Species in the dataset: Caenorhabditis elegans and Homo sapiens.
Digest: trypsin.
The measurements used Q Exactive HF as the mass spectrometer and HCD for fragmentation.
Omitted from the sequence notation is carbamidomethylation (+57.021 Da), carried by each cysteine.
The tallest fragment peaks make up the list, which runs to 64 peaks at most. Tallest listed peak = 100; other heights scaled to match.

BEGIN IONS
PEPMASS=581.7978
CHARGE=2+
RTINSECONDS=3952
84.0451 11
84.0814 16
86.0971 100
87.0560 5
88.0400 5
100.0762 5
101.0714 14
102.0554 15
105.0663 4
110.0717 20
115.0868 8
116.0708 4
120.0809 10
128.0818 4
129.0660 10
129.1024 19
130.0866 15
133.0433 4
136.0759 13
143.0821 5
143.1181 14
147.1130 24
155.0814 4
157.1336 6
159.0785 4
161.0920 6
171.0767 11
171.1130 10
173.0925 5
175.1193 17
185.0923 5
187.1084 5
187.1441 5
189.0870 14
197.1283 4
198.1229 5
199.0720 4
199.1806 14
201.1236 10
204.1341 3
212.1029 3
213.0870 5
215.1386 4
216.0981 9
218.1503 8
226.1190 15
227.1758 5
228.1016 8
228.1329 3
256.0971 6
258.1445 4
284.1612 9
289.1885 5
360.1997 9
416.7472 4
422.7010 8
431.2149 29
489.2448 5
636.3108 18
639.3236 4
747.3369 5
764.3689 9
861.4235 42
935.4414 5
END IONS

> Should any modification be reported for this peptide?
No, there is none to report.

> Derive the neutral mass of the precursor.
Taking the proton mass 1.00728 off the m/z and then multiplying by 2 gives 1161.581 Da.

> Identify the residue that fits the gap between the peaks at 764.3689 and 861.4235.
A gap of 97.0546 fits proline (P), residue mass 97.0528.

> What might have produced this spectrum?
STLPQFEGQR, 0.99

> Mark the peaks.
86.0971: imm. L/I; 861.4235: y7; 431.2149: y7++; 636.3108: y5; 175.1193: y1; 102.0554: imm. E; 226.1190: internal PQ; 189.0870: b2; 101.0714: imm. Q; 84.0451: imm. E-H2O; 171.0767: b2-H2O; 120.0809: imm. F; 764.3689: y6; 360.1997: y3; 284.1612: b3-H2O; 422.7010: y7-NH3++; 161.0920: a2; 187.1441: internal TL-CO; 747.3369: y6-NH3; 489.2448: y4; 198.1229: internal PQ-CO; 215.1386: internal TL; 197.1283: internal TL-H2O

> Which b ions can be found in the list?
b2.

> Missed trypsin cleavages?
None present.